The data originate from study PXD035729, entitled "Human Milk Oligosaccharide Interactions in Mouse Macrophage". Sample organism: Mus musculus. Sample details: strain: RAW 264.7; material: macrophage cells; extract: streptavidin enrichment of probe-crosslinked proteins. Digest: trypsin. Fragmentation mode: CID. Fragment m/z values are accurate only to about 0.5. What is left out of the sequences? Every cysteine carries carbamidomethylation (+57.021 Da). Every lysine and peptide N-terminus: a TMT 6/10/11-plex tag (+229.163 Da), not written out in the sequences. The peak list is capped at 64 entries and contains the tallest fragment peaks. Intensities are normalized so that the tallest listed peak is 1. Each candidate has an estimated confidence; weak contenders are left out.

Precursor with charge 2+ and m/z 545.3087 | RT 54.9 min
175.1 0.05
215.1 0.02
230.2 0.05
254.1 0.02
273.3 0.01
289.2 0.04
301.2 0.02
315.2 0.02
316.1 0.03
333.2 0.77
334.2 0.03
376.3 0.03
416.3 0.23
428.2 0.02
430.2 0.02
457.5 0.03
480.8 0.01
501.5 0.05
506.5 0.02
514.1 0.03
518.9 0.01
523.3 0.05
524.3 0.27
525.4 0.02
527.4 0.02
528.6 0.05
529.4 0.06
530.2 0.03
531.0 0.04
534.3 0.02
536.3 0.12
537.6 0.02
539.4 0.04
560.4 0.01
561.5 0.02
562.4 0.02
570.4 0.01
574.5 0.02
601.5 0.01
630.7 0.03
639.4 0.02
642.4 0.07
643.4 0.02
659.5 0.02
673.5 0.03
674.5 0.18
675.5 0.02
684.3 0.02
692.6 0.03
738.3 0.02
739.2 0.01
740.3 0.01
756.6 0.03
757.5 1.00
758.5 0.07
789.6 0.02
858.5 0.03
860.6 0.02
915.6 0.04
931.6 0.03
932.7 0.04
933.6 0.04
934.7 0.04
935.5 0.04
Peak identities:
  175.1 y1 +R
  333.2 y3 +TG
  674.5 y6 +LID
  789.6 y7 +D
  301.2 b1 +A
  416.3 b2 +D
  529.4 b3 +L
  642.4 b4 +I
  757.5 b5 +D
  858.5 b6 +T
  915.6 b7 +G
  316.1 y3-NH3
  501.5 a3
  536.3 precursor-H2O^2+
  530.2 b3 M+1
  643.4 b4 M+1
  675.5 y6 M+1
  758.5 b5 M+1
Matches:
1. ADLIDTGR - 99%
Molecular formula: C43[13C]4H81N12[15N]O16 | Error: -0.0 ppm | Matched intensity: 67% | Cleavages seen: 7 of 7 | Source protein: Macrophage scavenger receptor types I and II (Msr1, Q3U2C3) | Precursor neutral mass: 1088.603 Da | Residues whose order the peaks leave open: none